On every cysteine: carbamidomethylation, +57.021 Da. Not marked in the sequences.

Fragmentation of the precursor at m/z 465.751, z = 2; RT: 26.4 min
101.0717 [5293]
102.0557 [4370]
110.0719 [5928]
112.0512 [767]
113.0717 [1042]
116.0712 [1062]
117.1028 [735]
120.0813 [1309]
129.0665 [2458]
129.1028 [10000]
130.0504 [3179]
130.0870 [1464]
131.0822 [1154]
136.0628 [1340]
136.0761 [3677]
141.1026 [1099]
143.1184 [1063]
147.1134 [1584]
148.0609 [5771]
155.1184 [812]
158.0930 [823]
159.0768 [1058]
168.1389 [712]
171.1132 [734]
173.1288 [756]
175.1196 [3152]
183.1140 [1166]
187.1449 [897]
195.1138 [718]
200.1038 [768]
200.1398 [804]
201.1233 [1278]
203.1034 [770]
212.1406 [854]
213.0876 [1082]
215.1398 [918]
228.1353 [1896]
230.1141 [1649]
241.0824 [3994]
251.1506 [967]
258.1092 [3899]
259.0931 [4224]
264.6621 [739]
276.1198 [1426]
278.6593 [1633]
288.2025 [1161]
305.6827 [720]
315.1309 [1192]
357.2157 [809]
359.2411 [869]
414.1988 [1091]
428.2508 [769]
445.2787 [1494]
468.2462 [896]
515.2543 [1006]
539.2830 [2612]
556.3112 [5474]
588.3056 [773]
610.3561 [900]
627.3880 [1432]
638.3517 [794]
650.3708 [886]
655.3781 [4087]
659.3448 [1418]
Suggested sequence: KLDAQVQE, probability 0.99
Modified residues: none
Calculated mass: 929.4818 Da
Matched intensity: 40%
Bond coverage: 5 of 7
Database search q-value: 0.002
Protein match: Myosin-10 (MYH10, P35580)
Protein positions: 1256-1263
Species: Homo sapiens
Annotation: immonium Q at 101.07 | immonium E at 102.06 | y1-H2O+ at 130.05 | y1+ at 148.06 | y2-H2O+ at 258.11 | y2-NH3+ at 259.09 | y2+ at 276.12 | b5++ at 278.66 | int DAQ at 315.13 | b3+ at 357.22 | int DAQV at 414.20 | b4+ at 428.25 | b5-NH3+ at 539.28 | b5+ at 556.31 | a6+ at 627.39 | b6-NH3+ at 638.35 | b6+ at 655.38

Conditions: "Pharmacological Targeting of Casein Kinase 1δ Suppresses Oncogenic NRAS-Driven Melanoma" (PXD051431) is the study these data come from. The sample was prepared from Homo sapiens. Experimental condition: strain: SK-MEL-103; material: cells; treatment: bait: FLAG-S-NRAS Q61R; extract: tandem affinity purification (anti-FLAG then S-protein). Proteins were cut into peptides with trypsin. Mass spectrometer: Q Exactive. Fragmentation method: HCD.